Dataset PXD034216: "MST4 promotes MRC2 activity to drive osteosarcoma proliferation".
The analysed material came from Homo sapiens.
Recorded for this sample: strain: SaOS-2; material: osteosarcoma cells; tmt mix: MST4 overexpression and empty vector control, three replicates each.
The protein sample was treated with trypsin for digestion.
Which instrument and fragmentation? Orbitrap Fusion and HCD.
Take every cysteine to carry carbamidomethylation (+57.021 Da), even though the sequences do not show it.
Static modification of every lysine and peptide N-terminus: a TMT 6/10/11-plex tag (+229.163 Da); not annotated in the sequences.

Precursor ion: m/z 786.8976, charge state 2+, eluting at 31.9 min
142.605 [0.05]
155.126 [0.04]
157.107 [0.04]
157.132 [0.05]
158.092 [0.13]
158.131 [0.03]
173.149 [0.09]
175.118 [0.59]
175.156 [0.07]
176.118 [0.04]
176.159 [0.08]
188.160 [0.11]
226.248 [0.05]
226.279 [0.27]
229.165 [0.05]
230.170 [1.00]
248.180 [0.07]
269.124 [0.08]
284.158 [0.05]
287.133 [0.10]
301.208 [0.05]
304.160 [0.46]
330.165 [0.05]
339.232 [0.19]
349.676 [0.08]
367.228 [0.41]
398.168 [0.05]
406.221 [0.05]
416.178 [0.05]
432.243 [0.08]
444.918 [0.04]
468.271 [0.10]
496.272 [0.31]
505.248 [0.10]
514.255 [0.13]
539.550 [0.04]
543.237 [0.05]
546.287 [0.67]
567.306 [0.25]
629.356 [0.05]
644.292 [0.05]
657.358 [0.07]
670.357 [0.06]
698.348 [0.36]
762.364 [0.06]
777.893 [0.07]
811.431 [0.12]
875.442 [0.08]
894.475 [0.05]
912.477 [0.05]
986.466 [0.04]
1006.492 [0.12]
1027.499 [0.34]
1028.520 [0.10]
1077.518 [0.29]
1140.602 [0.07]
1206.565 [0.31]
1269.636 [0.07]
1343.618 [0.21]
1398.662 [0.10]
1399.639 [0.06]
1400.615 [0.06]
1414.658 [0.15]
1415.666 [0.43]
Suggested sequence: HEAMITDLEER
Assignment confidence: 0.99
Monoisotopic mass: 1571.7816 Da; Share of listed intensity explained: 72%; From protein: Myosin-9 (MYH9, P35579); Species: Homo sapiens; Residues the ladder does not order: none
Fragment assignments: {"y1-H2O": 157.107, "y1-NH3": 158.092, "y1": 175.118, "tag ion": 230.170, "y2-NH3": 287.133, "y2": 304.160, "int(ITD)": 330.165, "a1": 339.232, "b1": 367.228, "b5++": 406.221, "y3-NH3": 416.178, "a2": 468.271, "b2": 496.272, "b7-H2O++": 505.248, "b7++": 514.255, "y4": 546.287, "b3": 567.306, "y5-NH3": 644.292, "a4": 670.357, "b4": 698.348, "y6": 762.364, "prec-H2O++": 777.893, "b5": 811.431, "y7": 875.442, "b6-H2O": 894.475, "b6": 912.477, "y8": 1006.492, "b7": 1027.499, "y9": 1077.518, "b8": 1140.602, "y10": 1206.565, "b9": 1269.636, "b10": 1398.662}